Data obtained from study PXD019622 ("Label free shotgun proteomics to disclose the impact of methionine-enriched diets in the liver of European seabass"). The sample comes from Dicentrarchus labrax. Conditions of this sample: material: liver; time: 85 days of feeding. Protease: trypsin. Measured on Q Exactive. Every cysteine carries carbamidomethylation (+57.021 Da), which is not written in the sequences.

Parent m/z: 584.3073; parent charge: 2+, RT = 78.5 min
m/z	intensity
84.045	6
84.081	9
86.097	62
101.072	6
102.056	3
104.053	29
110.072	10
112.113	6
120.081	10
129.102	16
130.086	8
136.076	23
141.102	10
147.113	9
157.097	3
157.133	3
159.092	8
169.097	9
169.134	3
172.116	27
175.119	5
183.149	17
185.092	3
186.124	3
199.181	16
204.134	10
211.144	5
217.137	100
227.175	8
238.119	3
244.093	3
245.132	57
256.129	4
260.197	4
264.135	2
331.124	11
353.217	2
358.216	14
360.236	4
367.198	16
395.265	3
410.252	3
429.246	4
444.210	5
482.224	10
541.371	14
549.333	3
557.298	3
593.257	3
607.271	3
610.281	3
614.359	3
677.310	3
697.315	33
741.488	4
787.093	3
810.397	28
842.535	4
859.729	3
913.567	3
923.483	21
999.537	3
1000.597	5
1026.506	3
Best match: MLLLSQDYGK
Reliability: 99%
Could also be: nothing close
Modified residues: none; Chemical formula: C52H86N12O16S; Explained intensity: 71%
Marked peaks: 217.137 -> a2, 86.097 -> imm(L/I), 245.132 -> b2, 697.315 -> y6, 104.053 -> imm(M), 810.397 -> y7, 136.076 -> imm(Y), 923.483 -> y8, 129.102 -> y1-H2O, 199.181 -> internal-LL-CO, 367.198 -> y3, 358.216 -> b3, 331.124 -> internal-SQD, 482.224 -> y4, 204.134 -> y2, 147.113 -> y1, 84.081 -> imm(K-NH3), 130.086 -> y1-NH3, 227.175 -> internal-LL, 101.072 -> imm(Q), 84.045 -> imm(Q-NH3), 444.210 -> internal-LSQD, 244.093 -> internal-QD, 186.124 -> y2-H2O, 610.281 -> y5, 593.257 -> y5-NH3
Likely co-fragmented peptide: APSATSIPAILK [z=2] - 169.097 -> b2, 256.129 -> b3, 260.197 -> y2, 541.371 -> y5, 741.488 -> y7, 842.535 -> y8, 913.567 -> y9, 1000.597 -> y10